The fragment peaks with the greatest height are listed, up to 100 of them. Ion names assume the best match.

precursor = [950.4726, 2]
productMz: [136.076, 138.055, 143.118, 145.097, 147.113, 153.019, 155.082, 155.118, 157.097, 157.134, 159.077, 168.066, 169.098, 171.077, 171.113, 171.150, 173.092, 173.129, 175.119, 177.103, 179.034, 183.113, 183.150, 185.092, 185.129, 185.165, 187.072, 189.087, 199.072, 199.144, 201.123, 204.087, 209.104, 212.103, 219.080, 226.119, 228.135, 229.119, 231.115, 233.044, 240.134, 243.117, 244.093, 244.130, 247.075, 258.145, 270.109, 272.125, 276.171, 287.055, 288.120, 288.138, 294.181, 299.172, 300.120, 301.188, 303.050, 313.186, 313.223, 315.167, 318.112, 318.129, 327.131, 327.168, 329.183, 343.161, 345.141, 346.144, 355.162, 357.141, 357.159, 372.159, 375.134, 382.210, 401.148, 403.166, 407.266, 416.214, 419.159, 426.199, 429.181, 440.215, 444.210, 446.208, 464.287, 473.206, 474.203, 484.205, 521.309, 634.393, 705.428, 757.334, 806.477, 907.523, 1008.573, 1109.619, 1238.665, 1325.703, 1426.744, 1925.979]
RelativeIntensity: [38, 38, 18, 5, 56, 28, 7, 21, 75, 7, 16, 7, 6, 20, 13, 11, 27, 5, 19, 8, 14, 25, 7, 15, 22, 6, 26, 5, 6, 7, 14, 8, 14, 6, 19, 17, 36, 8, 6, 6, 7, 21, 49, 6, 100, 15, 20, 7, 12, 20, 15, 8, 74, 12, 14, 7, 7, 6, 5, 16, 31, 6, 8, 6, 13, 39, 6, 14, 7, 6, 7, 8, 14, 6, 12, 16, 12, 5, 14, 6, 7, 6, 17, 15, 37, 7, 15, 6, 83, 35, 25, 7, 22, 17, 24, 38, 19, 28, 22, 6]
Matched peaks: y1+ +K at 147.113 | y2+ +F at 294.181 | y3+ +I at 407.266 | y4+ +G at 464.287 | y5+ +G at 521.309 | y6+ +L at 634.393 | y7+ +A at 705.428 | y8+ +T at 806.477 | y9+ +T at 907.523 | y10+ +T at 1008.573 | y11+ +T at 1109.619 | y12+ +E at 1238.665 | y13+ +S at 1325.703 | y14+ +T at 1426.744 | b2+ +GV at 157.097 | b3+ +M at 288.138 | b4+ +D at 403.166 | b5+ +A at 474.203 | y2-H2O+ at 276.171 | a5+ at 446.208 | int. LGG at 228.135 | int. DAT-H2O at 270.109 | int. DAT at 288.120 | int. ALGG at 299.172 | int. TSE-H2O at 300.120 | int. MDA at 318.112 | int. TSE at 318.129 | int. VMD at 346.144 | int. MDAT at 419.159
Likeliest peptide: GVMDATSETTTTALGGIFK
Match confidence: 99%
Modifications: none
Molecular formula: C81H134N20O30S
Monoisotopic mass: 1898.9295 Da
Error: +0.6 ppm
Backbone bonds with an ion: 17 of 18
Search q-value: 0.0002
Species: Vibrio anguillarum
Measured neutral mass: 1898.931 Da
Residues whose order the peaks leave open: G1-V2

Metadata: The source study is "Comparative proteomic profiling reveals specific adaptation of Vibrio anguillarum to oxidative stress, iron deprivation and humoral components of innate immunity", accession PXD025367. Sample from Vibrio anguillarum. The proteins had been digested by trypsin. Fragment spectra were generated by HCD and measured on Q Exactive.